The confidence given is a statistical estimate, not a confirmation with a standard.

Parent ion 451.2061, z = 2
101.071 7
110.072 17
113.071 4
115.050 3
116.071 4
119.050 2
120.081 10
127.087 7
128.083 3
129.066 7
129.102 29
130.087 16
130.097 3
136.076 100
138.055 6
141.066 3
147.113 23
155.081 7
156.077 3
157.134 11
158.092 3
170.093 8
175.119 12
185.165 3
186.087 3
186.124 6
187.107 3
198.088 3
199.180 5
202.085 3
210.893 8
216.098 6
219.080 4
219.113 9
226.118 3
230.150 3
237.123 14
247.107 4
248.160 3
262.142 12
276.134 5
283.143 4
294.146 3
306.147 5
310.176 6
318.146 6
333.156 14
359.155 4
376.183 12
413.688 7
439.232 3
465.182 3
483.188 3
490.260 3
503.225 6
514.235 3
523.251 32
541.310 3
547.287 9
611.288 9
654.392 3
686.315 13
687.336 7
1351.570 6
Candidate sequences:
1. GGTYFNDK: 0.99
Formula: C40H56N10O14
Theoretical neutral mass: 900.3977 Da
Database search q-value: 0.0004
Organism: Bacillus subtilis
Observed mass: 900.398 Da
Order not shown by the fragments: none
Labelled peaks: 147.113 [y1]; 262.142 [y2]; 376.183 [y3]; 523.251 [y4]; 686.315 [y5]; 115.050 [b2]; 216.098 [b3]; 129.102 [y1-18]; 130.087 [y1-17]; 359.155 [y3-17]; 413.688 [y7-18^2+]; 198.088 [b3-18]; 120.081 [immonium F]; 136.076 [immonium Y]

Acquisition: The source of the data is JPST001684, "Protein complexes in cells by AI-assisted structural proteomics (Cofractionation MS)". Material from Bacillus subtilis subsp. subtilis str. 168 was analysed. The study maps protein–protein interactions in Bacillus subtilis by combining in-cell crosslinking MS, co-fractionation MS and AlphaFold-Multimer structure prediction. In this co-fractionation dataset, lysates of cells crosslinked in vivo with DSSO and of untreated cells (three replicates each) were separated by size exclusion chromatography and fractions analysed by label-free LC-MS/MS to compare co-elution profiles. Sample conditions: strain: 168. Proteolysis: trypsin. Instrument: Q Exactive.